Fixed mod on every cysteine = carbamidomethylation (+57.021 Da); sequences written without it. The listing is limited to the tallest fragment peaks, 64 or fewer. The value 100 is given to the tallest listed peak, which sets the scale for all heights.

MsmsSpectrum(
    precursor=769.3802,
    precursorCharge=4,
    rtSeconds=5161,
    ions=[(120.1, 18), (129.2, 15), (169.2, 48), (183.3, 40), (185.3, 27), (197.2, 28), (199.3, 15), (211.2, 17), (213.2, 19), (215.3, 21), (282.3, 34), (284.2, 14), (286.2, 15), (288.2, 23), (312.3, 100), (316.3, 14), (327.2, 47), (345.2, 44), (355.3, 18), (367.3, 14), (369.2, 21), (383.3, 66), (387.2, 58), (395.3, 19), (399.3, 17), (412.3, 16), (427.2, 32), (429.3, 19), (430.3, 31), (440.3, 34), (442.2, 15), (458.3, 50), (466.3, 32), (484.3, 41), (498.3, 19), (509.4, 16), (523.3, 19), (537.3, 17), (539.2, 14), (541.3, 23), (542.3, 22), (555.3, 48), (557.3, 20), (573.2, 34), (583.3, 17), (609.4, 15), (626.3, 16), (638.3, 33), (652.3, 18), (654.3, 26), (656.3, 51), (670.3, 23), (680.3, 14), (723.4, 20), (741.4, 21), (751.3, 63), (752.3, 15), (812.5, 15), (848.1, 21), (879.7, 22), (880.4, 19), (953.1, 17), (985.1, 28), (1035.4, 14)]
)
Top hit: FPAIIYGGSEAPIAIELDHDQVM[Oxidation]NMQAK
Reliability: 50%
Alternatives: FPAIIYGGSEAPIAIELDHDQVMNM[Oxidation]QAK (40%)
The site of the modification is ambiguous.
Observed mass: 3073.492 Da
Fragment assignments under the best match: b15++ at 751.3, y5-H2O at 573.2, y17++ at 985.1, a3 at 288.2, y12++ at 723.4, b4 at 429.3, y15++ at 880.4, immonium F at 120.1, y10++ at 609.4, y1-H2O at 129.2, b10 at 1035.4, b3 at 316.3

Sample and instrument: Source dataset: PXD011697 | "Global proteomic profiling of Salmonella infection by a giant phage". The sample was obtained from Salmonella phage SPN3US. Experimental condition: material: cells; medium: M9CA medium with glucose. Protease for the digest: trypsin. The instrument was Orbitrap Fusion Lumos. Fragment m/z values are accurate only to about 0.5.